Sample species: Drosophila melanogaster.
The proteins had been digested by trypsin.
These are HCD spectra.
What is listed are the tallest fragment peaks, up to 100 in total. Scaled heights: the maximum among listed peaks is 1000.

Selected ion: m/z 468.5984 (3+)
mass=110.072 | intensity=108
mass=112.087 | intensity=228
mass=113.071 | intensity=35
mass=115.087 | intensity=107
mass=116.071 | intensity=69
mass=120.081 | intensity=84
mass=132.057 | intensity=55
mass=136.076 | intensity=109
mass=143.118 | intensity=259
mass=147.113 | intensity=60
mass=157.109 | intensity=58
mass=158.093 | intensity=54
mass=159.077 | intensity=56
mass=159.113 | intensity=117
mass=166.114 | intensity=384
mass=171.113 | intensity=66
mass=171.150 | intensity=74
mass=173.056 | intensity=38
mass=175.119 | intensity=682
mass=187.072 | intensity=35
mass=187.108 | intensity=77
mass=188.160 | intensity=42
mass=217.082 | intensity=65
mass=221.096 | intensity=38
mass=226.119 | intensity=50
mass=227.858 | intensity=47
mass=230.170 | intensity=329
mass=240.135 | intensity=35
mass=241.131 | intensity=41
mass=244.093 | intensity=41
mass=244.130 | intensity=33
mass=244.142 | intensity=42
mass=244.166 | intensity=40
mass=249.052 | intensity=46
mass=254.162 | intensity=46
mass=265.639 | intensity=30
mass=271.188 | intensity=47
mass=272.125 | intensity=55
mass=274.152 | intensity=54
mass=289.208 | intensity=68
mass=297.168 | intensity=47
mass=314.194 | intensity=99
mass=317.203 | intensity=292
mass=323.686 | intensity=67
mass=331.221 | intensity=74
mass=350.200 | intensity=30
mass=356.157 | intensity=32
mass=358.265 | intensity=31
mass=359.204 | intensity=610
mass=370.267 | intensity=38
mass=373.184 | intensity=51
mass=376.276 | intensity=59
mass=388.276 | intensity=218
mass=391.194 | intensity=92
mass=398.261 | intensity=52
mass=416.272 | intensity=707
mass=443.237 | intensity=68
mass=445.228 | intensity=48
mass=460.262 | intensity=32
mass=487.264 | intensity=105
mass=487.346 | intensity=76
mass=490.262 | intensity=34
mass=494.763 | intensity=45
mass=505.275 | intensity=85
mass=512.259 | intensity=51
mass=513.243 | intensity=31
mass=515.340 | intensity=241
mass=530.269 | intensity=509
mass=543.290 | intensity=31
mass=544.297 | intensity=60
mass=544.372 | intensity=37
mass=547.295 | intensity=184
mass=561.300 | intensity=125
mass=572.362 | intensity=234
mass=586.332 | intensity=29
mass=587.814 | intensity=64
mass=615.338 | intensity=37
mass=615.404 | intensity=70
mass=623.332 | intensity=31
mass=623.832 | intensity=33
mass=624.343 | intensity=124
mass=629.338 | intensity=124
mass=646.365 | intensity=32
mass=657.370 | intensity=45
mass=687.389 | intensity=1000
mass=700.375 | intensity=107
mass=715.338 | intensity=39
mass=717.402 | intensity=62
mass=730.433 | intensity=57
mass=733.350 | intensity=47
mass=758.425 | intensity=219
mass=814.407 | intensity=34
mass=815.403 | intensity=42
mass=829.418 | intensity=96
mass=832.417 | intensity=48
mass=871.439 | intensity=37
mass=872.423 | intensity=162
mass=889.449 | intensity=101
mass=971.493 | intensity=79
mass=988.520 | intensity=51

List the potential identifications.
[+229.1629]-SVVGDAVSERR (very strong)

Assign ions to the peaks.
| m/z | ion |
|---|---|
| 175.119 | y(1) |
| 331.221 | y(2) |
| 166.114 | y(2)^2 |
| 460.262 | y(3) |
| 547.295 | y(4) |
| 274.152 | y(4)^2 |
| 646.365 | y(5) |
| 323.686 | y(5)^2 |
| 717.402 | y(6) |
| 359.204 | y(6)^2 |
| 889.449 | y(8) |
| 445.228 | y(8)^2 |
| 988.520 | y(9) |
| 494.763 | y(9)^2 |
| 544.297 | y(10)^2 |
| 317.203 | b(1) |
| 416.272 | b(2) |
| 515.340 | b(3) |
| 572.362 | b(4) |
| 687.389 | b(5) |
| 758.425 | b(6) |
| 615.338 | b(10)^2 |
| 157.109 | y(1)-18 |
| 158.093 | y(1)-17 |
| 314.194 | y(2)-17 |
| 443.237 | y(3)-17 |
| 530.269 | y(4)-17 |
| 265.639 | y(4)-17^2 |
| 629.338 | y(5)-17 |
| 700.375 | y(6)-17 |
| 350.200 | y(6)-18^2 |
| 815.403 | y(7)-17 |
| 871.439 | y(8)-18 |
| 872.423 | y(8)-17 |
| 971.493 | y(9)-17 |
| 398.261 | b(2)-18 |
| 289.208 | a(1) |
| 388.276 | a(2) |
| 487.346 | a(3) |
| 730.433 | a(6) |
| 143.118 | internal AV-28 |
| 159.077 | internal DA-28 |
| 159.113 | internal VS-28 |
| 171.113 | internal AV |
| 173.056 | internal GD |
| 187.072 | internal DA |
| 187.108 | internal VS |
| 217.082 | internal SE |
| 244.093 | internal GDA |
| 272.125 | internal VGD |
| 373.184 | internal SER |
| 112.087 | imm. R-17 |
| 230.170 | whole tag |